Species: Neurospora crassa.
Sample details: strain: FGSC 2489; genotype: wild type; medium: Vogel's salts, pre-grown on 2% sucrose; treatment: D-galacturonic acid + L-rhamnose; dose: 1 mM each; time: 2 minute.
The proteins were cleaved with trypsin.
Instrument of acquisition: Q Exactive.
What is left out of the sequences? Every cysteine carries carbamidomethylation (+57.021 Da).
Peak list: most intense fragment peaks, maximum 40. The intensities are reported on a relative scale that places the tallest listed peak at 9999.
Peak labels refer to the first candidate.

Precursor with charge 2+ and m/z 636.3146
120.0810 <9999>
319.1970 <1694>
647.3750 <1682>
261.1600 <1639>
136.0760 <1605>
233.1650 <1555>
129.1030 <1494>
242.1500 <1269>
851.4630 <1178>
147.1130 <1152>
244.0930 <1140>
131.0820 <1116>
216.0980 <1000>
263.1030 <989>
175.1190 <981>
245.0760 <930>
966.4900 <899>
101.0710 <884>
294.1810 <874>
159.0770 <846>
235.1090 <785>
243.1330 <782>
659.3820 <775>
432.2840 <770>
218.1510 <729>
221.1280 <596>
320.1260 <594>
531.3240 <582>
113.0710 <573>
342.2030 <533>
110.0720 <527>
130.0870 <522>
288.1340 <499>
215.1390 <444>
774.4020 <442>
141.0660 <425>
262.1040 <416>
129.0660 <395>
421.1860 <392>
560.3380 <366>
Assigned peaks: 147.1130 y1 | 218.1510 y2 | 319.1970 y3 | 432.2840 y4 | 560.3380 y5 | 647.3750 y6 | 851.4630 y8 | 966.4900 y9 | 159.0770 b2 | 129.1030 y1-H2O | 130.0870 y1-NH3 | 141.0660 b2-H2O | 288.1340 b3-H2O | 131.0820 a2 | 215.1390 int. IT | 216.0980 int. SQ | 235.1090 int. FS | 242.1500 int. QI | 263.1030 int. FD | 320.1260 int. FDG | 101.0710 Imm-Q | 120.0810 Imm-F
First choice: GTFDGFSQITAK
Match probability: 0.99
PTMs: none | Theoretical neutral mass: 1270.6194 Da | Intensity explained: 67% | Bonds covered: 9 of 11 | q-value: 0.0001 | From protein: Mitochondrial phosphate carrier protein 2 (NCU07465, V5IPW8) | Protein positions: 217-228 | Taxon: Neurospora crassa | Residues the ladder does not order: G1-T2, G5-F6